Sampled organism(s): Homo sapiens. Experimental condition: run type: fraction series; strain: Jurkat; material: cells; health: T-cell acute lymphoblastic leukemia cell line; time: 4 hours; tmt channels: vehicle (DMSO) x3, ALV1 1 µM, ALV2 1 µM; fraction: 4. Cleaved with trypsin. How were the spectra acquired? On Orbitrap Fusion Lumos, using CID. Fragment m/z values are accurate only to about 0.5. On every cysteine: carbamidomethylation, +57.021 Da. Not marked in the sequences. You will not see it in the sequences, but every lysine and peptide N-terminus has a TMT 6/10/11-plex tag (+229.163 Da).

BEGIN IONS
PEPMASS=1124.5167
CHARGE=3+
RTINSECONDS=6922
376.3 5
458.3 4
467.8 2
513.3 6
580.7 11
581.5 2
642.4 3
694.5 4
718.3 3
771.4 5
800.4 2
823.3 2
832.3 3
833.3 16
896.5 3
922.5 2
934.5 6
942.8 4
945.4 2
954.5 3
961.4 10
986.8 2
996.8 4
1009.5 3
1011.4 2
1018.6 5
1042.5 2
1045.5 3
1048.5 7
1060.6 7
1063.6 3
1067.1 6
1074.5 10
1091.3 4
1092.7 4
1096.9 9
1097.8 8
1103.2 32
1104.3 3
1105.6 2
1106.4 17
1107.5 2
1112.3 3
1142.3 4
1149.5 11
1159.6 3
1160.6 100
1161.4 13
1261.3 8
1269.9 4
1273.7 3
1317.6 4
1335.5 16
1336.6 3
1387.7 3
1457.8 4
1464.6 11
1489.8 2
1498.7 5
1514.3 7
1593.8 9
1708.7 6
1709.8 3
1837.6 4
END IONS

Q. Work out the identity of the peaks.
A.
- 376.3: y1 +K
- 513.3: y2 +H
- 642.4: y3 +E
- 771.4: y4 +E
- 934.5: y5 +Y
- 467.8: y5++
- 1063.6: y6 +E
- 1160.6: y7 +P
- 580.7: y7++
- 1273.7: y8 +I
- 1387.7: y9 +N
- 832.3: y11++ +EM(ox)
- 954.5: y13++ +ED
- 1112.3: y15++ +WE
- 1457.8: y21++
- 1514.3: y22++ +L
- 458.3: b2 +DL
- 718.3: b4 +PY
- 833.3: b5 +D
- 961.4: b6 +Q
- 1048.5: b7 +S
- 1149.5: b8 +T
- 1335.5: b9 +W
- 1464.6: b10 +E
- 1593.8: b11 +E
- 1708.7: b12 +D
- 1837.6: b13 +E
- 1106.4: b16++ +M(ox)NI
- 1498.7: b22++
- 1045.5: y6-H2O
- 823.3: y11-H2O++
- 945.4: y13-H2O++
- 1103.2: y15-H2O++
- 1317.6: b9-H2O
- 1261.3: y18-H2O++ or y18-NH3++
- 1161.4: y7 isotope
- 1336.6: b9 isotope
- 1709.8: b12 isotope

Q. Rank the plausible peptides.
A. {"DLPYDQSTWEEDEM(ox)NIPEYEEHK": "secure, 99%"}

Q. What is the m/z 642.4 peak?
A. m/z 642.4 corresponds to y3, i.e. the last 3 residues (EHK), charge 1+.